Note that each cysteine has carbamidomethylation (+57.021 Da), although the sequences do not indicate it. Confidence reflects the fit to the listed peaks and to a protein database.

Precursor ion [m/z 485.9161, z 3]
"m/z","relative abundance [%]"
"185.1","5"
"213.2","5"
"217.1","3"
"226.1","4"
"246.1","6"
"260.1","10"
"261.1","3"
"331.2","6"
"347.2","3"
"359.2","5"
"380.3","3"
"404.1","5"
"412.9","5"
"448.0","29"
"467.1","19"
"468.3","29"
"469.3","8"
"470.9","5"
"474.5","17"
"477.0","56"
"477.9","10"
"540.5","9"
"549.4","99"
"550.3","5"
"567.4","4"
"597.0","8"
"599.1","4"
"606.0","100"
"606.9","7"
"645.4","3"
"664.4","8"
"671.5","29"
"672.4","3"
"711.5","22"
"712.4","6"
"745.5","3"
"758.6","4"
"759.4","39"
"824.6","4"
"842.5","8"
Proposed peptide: GGMILCKEEYKK (99%)
PTMs: only the fixed ones
Elemental formula: C63H106N16O19S2
Calculated monoisotopic mass: 1454.7262 Da
Precursor mass error: +0.2 ppm
Matched intensity: 51%
Bonds covered: 6 of 11
Organism: Staphylococcus aureus
Observed mass: 1454.726 Da
Order not fixed by the main ion series: L5-C6, K7-E8, E9-K12
Matched peaks: {"246.1": "b3", "359.2": "b4", "412.9": "y6++", "448.0": "y10+++", "467.1": "y11+++", "540.5": "y8-H2O++", "549.4": "y8++", "567.4": "y4", "606.0": "y9++", "671.5": "y10++", "824.6": "y6"}

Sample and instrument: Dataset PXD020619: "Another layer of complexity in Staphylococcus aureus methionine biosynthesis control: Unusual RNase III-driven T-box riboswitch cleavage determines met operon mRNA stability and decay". The sample was prepared from Staphylococcus aureus subsp. aureus str. Newman. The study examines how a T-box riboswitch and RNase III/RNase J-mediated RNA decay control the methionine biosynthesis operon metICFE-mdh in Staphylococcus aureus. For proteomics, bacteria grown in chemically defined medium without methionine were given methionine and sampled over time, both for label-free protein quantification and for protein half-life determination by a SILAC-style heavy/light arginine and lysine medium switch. Experimental condition: strain: Newman; material: cells; medium: chemically defined medium without methionine; treatment: methionine addition after methionine deprivation; dose: 10 mM methionine. Proteolysis: trypsin. Low-resolution MS/MS; allow 0.5 m/z on fragment masses.